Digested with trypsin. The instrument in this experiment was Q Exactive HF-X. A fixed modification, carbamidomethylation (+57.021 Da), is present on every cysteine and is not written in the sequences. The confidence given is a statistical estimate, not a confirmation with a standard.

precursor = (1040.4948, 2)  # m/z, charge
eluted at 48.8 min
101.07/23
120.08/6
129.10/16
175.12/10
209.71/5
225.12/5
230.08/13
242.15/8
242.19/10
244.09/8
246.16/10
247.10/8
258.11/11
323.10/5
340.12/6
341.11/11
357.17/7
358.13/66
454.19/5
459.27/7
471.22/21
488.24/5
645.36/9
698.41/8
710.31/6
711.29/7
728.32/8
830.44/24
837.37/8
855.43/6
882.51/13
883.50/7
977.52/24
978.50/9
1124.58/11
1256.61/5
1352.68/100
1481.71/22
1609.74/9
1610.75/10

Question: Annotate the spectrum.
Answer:
y1: 175.12
y2: 246.16
y4: 459.27
y6: 645.36
y8: 830.44
y9: 977.52
y10: 1124.58
y12: 1352.68
y13: 1481.71
b2: 230.08
b3: 358.13
b4: 471.22
b6: 728.32
b3-H2O: 340.12
b3-NH3: 341.11
b4-NH3: 454.19
b6-H2O: 710.31
b6-NH3: 711.29
int QL: 242.15
int DQ: 244.09
int QE: 258.11
int DQL: 357.17
imm. Q: 101.07
imm. F: 120.08

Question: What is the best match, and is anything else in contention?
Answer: NDQLQEPMFFGQSVNVAR [99%]

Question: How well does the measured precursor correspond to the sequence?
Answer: Error -4.5 ppm vs. calculated m/z 1040.4995.

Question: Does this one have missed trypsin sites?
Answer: No, none.